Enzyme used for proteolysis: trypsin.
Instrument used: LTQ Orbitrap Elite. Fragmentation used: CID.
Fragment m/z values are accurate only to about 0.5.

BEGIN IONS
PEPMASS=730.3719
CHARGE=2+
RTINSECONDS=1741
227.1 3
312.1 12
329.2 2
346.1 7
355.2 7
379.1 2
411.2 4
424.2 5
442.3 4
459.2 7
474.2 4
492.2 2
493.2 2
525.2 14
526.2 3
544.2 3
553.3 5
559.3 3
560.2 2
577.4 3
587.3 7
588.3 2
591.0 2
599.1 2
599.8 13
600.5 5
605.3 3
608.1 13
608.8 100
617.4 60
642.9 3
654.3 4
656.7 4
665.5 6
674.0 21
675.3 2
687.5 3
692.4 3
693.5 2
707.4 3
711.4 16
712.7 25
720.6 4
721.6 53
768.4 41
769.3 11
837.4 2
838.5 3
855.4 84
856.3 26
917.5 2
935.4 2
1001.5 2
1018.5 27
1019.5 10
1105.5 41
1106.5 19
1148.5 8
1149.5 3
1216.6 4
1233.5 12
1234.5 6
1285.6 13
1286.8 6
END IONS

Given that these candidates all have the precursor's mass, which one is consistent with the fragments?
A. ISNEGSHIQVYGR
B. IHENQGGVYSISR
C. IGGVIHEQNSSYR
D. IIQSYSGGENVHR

(D)
Matching the b and y ions to the spectrum gives 5 for A, 6 for B, 5 for C and 22 for D.

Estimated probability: 0.99
Peaks accounted for:
b2 227.1
y2 312.1
b3 355.2
y3 411.2
b4-H2O 424.2
b4 442.3
y4 525.2
y4 M+1 526.2
y10(2+) 553.3
a5 577.4
b5-H2O 587.3
b5 605.3
y11(2+) 617.4
y5 654.3
y12(2+) 674.0
b6-NH3 675.3
b6 692.4
y6 711.4
parent-H2O(2+) 721.6
y7 768.4
y7 M+1 769.3
y8-H2O 837.4
y8 855.4
y8 M+1 856.3
b9-H2O 917.5
b9 935.4
y9-NH3 1001.5
y9 1018.5
y9 M+1 1019.5
y10 1105.5
y10 M+1 1106.5
b11 1148.5
b11 M+1 1149.5
y11-NH3 1216.6
y11 1233.5
y11 M+1 1234.5
b12 1285.6
b12 M+1 1286.8